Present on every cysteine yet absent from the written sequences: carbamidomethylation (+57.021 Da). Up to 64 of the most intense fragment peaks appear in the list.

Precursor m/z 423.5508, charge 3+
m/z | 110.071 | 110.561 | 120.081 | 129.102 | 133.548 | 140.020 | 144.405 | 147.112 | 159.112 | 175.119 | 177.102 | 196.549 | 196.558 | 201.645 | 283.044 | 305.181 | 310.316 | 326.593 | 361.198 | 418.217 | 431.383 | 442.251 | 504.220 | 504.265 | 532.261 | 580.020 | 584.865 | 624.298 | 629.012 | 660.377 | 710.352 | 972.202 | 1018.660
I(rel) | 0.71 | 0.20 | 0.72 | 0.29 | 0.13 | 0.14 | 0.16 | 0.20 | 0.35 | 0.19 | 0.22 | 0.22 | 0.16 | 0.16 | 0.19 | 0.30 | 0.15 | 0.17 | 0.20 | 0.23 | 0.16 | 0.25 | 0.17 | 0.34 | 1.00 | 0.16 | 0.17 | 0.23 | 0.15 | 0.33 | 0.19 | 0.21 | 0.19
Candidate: RGFGNIGFDTGK, 99%
Mods: none
Molecular formula: C56H85N17O17
Calculated monoisotopic mass: 1267.6309 Da
Precursor error: -0.3 ppm
Matched intensity: 41%
Cleavages seen: 6 of 11
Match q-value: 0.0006
Protein: Fibrinogen beta chain (fgb, A0A671UJ46)
Residues: 303-314
Protein's organism: Sparus aurata
Precursor neutral mass: 1267.631 Da
Order not shown by the fragments: R1-F3, G7-D9, T10-G11
What each peak is: y1 at 147.112, y3 at 305.181, y6 at 624.298, b3 at 361.198, b4 at 418.217, b5 at 532.261, y1-H2O at 129.102, a5 at 504.265, imm(F) at 120.081

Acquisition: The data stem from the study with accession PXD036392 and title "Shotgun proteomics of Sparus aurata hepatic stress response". In terms of species, the sample is from Sparus aurata. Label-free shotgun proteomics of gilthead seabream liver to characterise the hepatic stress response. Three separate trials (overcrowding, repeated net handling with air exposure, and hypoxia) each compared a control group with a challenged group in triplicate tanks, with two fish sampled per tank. Proteolytic enzyme: trypsin. The experiment used Q Exactive as its mass spectrometer.